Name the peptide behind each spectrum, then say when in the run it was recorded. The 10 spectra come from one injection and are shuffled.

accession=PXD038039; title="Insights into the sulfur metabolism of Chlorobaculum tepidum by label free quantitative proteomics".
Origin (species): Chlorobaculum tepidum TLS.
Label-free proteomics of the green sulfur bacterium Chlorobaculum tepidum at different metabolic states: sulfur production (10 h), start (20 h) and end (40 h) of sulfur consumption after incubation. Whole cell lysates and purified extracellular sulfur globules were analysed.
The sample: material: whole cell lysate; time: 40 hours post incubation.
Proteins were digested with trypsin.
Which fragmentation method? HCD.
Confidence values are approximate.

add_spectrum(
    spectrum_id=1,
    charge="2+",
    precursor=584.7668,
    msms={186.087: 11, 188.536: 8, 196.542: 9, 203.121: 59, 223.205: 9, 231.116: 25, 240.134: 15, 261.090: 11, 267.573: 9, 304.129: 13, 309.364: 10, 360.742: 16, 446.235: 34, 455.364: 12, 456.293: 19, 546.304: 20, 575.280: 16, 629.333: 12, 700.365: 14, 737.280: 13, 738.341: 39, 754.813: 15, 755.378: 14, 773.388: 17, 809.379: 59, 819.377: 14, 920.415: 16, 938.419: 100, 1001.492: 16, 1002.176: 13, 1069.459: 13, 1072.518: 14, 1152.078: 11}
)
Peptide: VMEAYEAAER
Confidence in the match: 99%
Ions assigned:
m/z 203.121: a2
m/z 231.116: b2
m/z 261.090: internal ME
m/z 446.235: y4
m/z 575.280: y5
m/z 738.341: y6
m/z 809.379: y7
m/z 920.415: y8-H2O
m/z 938.419: y8
m/z 1069.459: y9
RT (min): 57.5

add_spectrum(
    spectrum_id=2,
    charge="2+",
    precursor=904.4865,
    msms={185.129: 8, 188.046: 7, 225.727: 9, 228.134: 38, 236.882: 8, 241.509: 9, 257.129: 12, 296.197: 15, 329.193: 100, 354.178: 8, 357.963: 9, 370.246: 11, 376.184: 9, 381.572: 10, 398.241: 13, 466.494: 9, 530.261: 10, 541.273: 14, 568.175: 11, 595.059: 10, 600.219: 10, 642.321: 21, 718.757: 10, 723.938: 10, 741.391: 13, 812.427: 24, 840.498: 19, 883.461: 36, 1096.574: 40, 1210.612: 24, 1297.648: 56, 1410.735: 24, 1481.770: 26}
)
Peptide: GIGVALSNGGVAAVTPDGPR
Confidence in the match: 99%
Ions assigned:
m/z 185.129: internal AL
m/z 228.134: b3
m/z 329.193: y3
m/z 370.246: a5
m/z 398.241: b5
m/z 541.273: y5
m/z 642.321: y6
m/z 741.391: y7
m/z 812.427: y8
m/z 883.461: y9
m/z 1096.574: y12
m/z 1210.612: y13
m/z 1297.648: y14
m/z 1410.735: y15
m/z 1481.770: y16
RT (min): 116.2

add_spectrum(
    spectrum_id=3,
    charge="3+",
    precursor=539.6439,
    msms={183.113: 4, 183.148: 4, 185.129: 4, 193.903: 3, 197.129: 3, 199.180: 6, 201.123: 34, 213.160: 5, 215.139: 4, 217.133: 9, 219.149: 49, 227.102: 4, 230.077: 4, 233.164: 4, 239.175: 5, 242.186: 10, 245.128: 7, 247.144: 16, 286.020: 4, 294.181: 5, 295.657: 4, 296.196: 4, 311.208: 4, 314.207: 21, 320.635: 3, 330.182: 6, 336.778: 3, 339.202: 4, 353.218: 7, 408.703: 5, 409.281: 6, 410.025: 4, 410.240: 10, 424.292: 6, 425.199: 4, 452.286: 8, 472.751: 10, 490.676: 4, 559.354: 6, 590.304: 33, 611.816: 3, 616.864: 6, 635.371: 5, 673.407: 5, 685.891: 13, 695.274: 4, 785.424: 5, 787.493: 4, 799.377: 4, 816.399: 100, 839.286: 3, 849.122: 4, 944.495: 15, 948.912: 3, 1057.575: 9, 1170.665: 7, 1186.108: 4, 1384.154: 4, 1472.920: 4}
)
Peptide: FVTVLLKPEPFGNR
Confidence in the match: 99%
Ions assigned:
m/z 183.113: internal VT-H2O
m/z 201.123: internal VT
m/z 213.160: internal VL
m/z 217.133: internal PF-CO
m/z 219.149: a2
m/z 227.102: internal PE
m/z 242.186: internal LK
m/z 245.128: internal PF
m/z 247.144: b2
m/z 295.657: y5++
m/z 296.196: internal TVL-H2O
m/z 314.207: internal TVL
m/z 330.182: b3-H2O
m/z 408.703: y7++
m/z 472.751: y8++
m/z 590.304: y5
m/z 635.371: y11++
m/z 685.891: y12++
m/z 799.377: y7-NH3
m/z 816.399: y7
m/z 944.495: y8
m/z 1057.575: y9
m/z 1170.665: y10
RT (min): 136.8

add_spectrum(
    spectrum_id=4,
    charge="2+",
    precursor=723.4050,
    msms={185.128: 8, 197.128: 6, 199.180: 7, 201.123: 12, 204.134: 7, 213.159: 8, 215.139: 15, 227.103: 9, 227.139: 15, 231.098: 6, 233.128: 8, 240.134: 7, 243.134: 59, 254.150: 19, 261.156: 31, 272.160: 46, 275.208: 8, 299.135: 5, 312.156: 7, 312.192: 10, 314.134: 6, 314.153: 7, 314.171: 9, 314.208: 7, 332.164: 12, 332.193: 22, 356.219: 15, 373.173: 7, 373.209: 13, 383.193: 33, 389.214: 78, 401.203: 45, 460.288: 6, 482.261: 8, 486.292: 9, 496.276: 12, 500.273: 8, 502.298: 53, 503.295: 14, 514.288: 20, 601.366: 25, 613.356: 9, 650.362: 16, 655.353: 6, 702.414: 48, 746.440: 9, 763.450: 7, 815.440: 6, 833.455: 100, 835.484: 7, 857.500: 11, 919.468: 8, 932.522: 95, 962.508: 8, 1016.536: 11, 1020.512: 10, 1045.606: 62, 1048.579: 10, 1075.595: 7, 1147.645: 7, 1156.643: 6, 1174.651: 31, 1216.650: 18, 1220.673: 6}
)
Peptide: SALELVMTVIGAGGK
Confidence in the match: 99%
Ions assigned:
m/z 185.128: internal AL
m/z 201.123: internal TV
m/z 204.134: y2
m/z 213.159: internal LV
m/z 215.139: internal LE-CO
m/z 243.134: internal LE
m/z 254.150: b3-H2O
m/z 261.156: y3
m/z 272.160: b3
m/z 314.153: internal VMT-H2O
m/z 314.171: internal ALE
m/z 314.208: internal TVI
m/z 332.164: internal VMT
m/z 332.193: y4
m/z 356.219: internal LEL
m/z 373.209: a4
m/z 383.193: b4-H2O
m/z 389.214: y5
m/z 401.203: b4
m/z 486.292: a5
m/z 496.276: b5-H2O
m/z 502.298: y6
m/z 514.288: b5
m/z 601.366: y7
m/z 613.356: b6
m/z 702.414: y8
m/z 815.440: y9-H2O
m/z 833.455: y9
m/z 932.522: y10
m/z 1045.606: y11
m/z 1156.643: y12-H2O
m/z 1174.651: y12
Probable second peptide in the scan: TAVGATEYQVVVDAIFGTGIR [z=3] - y5 503.295, y6 650.362, y7 763.450, y10 1048.579, y11 1147.645
RT (min): 183.5

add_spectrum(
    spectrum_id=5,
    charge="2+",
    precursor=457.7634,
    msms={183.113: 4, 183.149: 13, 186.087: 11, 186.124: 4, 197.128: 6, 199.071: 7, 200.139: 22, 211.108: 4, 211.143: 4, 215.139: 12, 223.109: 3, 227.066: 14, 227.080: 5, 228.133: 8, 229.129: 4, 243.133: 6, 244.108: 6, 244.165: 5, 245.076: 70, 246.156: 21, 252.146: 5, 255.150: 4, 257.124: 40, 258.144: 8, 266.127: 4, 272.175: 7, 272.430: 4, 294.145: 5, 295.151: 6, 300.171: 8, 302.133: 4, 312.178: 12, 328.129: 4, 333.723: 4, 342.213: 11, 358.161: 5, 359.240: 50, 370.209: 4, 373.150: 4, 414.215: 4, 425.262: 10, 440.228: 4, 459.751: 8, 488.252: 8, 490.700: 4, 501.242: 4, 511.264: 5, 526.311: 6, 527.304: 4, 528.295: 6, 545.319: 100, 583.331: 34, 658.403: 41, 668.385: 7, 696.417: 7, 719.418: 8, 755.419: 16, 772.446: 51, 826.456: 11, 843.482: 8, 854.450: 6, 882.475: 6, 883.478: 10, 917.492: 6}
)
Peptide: AANLWLAR
Confidence in the match: 99%
Ions assigned:
m/z 186.087: internal AN
m/z 200.139: internal NL-CO
m/z 228.133: internal NL
m/z 229.129: a3
m/z 246.156: y2
m/z 257.124: b3
m/z 272.175: internal LW-CO
m/z 300.171: internal LW
m/z 342.213: y3-NH3
m/z 359.240: y3
m/z 370.209: b4
m/z 414.215: internal NLW
m/z 528.295: y4-NH3
m/z 545.319: y4
m/z 658.403: y5
m/z 755.419: y6-NH3
m/z 772.446: y6
m/z 826.456: y7-NH3
m/z 843.482: y7
RT (min): 99.4

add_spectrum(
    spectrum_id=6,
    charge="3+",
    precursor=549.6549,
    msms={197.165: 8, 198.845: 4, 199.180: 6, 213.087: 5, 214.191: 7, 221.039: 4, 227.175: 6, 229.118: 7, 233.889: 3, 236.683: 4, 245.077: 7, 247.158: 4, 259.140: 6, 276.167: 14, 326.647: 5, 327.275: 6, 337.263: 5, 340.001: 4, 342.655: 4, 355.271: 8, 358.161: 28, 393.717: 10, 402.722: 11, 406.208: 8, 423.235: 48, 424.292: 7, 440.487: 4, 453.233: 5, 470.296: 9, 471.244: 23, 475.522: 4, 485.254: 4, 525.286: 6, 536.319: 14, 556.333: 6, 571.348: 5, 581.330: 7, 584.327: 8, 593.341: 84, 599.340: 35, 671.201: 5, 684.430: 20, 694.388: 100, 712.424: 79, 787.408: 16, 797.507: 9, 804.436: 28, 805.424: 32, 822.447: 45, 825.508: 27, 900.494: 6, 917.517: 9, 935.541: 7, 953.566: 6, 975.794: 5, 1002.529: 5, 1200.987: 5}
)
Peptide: KILDELLQTGLFTR
Confidence in the match: 99%
Ions assigned:
m/z 199.180: internal IL-CO
m/z 214.191: a2
m/z 227.175: internal IL
m/z 229.118: internal LD
m/z 245.077: internal DE
m/z 259.140: y2-NH3
m/z 276.167: y2
m/z 327.275: a3
m/z 337.263: b3-H2O
m/z 355.271: b3
m/z 358.161: internal LDE
m/z 402.722: y7-H2O++
m/z 406.208: y3-NH3
m/z 423.235: y3
m/z 470.296: b4
m/z 471.244: internal ILDE
m/z 536.319: y4
m/z 571.348: a5
m/z 581.330: b5-H2O
m/z 593.341: y5
m/z 599.340: b5
m/z 684.430: a6
m/z 694.388: y6
m/z 712.424: b6
m/z 804.436: y7-H2O
m/z 805.424: y7-NH3
m/z 822.447: y7
m/z 825.508: b7
m/z 917.517: y8-H2O
m/z 953.566: b8
RT (min): 177.8

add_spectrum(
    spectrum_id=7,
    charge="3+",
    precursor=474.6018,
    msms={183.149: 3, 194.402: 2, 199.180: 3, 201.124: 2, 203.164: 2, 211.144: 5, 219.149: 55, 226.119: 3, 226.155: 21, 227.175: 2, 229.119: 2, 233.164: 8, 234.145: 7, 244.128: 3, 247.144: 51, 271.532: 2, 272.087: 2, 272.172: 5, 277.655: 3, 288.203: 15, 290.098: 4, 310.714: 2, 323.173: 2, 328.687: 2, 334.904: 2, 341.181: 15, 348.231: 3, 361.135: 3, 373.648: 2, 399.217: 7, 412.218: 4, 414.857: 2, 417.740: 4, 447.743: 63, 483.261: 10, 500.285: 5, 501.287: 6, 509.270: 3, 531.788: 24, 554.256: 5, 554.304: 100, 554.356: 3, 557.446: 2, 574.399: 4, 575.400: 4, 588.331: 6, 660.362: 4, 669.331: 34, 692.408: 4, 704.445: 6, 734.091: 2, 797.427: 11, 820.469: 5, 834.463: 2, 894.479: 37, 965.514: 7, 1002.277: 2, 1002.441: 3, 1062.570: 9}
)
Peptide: VFIPAPKDPANPR
Confidence in the match: 99%
Ions assigned:
m/z 183.149: internal IP-CO
m/z 211.144: internal IP
m/z 219.149: a2
m/z 226.155: internal PK
m/z 244.128: internal KD
m/z 247.144: b2
m/z 272.172: y2
m/z 277.655: y5++
m/z 341.181: internal PKD
m/z 399.217: y7++
m/z 412.218: internal APKD
m/z 447.743: y8++
m/z 483.261: y9++
m/z 509.270: internal PAPKD
m/z 531.788: y10++
m/z 554.304: y5
m/z 588.331: y11++
m/z 669.331: y6
m/z 797.427: y7
m/z 894.479: y8
m/z 965.514: y9
m/z 1062.570: y10
RT (min): 87.2

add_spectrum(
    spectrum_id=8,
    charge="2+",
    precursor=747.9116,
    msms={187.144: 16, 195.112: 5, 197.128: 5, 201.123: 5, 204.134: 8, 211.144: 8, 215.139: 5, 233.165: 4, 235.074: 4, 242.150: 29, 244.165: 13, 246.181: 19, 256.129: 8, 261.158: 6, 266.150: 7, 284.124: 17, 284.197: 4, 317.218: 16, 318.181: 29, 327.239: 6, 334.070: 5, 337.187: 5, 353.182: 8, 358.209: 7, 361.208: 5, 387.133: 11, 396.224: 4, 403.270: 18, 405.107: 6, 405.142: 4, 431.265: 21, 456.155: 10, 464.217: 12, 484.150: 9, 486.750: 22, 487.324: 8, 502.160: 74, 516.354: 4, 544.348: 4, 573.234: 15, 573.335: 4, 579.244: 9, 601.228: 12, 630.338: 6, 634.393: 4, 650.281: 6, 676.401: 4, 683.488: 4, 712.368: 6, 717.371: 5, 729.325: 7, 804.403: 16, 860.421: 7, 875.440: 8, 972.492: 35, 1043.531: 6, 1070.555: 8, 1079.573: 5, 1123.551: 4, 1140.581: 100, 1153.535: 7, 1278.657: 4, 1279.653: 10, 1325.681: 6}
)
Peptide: AGLIPAPASSPNMIR
Confidence in the match: 99%
Ions assigned:
m/z 242.150: b3
m/z 256.129: internal PAS
m/z 266.150: internal PAP
m/z 284.197: internal GLI
m/z 337.187: internal PAPA
m/z 486.750: y9++
m/z 630.338: y5
m/z 717.371: y6
m/z 804.403: y7
m/z 875.440: y8
m/z 972.492: y9
m/z 1043.531: y10
m/z 1123.551: y11-NH3
m/z 1140.581: y11
RT (min): 117.6

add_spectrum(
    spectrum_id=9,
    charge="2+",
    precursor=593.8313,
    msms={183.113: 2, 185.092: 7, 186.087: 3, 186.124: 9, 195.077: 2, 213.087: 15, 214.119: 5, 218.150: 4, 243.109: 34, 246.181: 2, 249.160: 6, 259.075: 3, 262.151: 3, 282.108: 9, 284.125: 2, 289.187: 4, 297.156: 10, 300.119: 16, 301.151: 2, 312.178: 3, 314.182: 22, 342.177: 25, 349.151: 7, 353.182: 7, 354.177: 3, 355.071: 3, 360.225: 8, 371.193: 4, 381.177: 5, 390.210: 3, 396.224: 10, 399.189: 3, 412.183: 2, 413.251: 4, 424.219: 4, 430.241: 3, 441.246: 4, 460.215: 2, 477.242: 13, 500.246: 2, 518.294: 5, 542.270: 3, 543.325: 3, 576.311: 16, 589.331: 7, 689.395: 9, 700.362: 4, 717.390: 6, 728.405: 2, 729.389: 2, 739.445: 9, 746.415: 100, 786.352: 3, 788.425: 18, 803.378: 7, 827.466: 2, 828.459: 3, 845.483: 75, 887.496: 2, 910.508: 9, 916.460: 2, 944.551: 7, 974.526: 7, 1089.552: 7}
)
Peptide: GANVVGLVSQSR
Confidence in the match: 99%
Ions assigned:
m/z 186.087: internal AN
m/z 186.124: internal NV-CO
m/z 214.119: internal NV
m/z 243.109: b3
m/z 262.151: y2
m/z 314.182: a4
m/z 342.177: b4
m/z 390.210: y3
m/z 413.251: a5
m/z 424.219: b5-NH3
m/z 441.246: b5
m/z 460.215: y4-NH3
m/z 477.242: y4
m/z 576.311: y5
m/z 689.395: y6
m/z 728.405: y7-H2O
m/z 729.389: y7-NH3
m/z 746.415: y7
m/z 827.466: y8-H2O
m/z 828.459: y8-NH3
m/z 845.483: y8
m/z 944.551: y9
Probable second peptide in the scan: LYGNPVIASPR [z=2] - y4 430.241, y5 543.325, y7 739.445, y9 910.508
RT (min): 87.3

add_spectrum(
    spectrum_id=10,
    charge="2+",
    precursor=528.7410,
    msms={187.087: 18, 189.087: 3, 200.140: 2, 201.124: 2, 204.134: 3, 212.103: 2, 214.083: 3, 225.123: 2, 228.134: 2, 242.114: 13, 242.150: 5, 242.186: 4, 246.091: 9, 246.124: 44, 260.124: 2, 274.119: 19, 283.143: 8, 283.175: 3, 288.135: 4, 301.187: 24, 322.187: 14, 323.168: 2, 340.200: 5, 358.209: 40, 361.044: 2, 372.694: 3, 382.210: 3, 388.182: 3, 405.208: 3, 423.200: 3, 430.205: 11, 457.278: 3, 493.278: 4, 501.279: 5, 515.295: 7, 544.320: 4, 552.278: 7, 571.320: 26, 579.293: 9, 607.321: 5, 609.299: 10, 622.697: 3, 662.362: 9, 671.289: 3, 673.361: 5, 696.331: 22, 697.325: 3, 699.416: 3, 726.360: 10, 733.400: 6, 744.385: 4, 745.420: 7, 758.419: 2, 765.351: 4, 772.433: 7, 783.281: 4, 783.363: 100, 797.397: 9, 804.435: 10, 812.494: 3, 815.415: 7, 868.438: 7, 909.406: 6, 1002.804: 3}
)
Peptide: SWSSGFTER
Confidence in the match: 99%
Ions assigned:
m/z 246.124: a2
m/z 274.119: b2
m/z 388.182: y3-NH3
m/z 405.208: y3
m/z 552.278: y4
m/z 609.299: y5
m/z 696.331: y6
m/z 765.351: y7-H2O
m/z 783.363: y7
RT (min): 75.4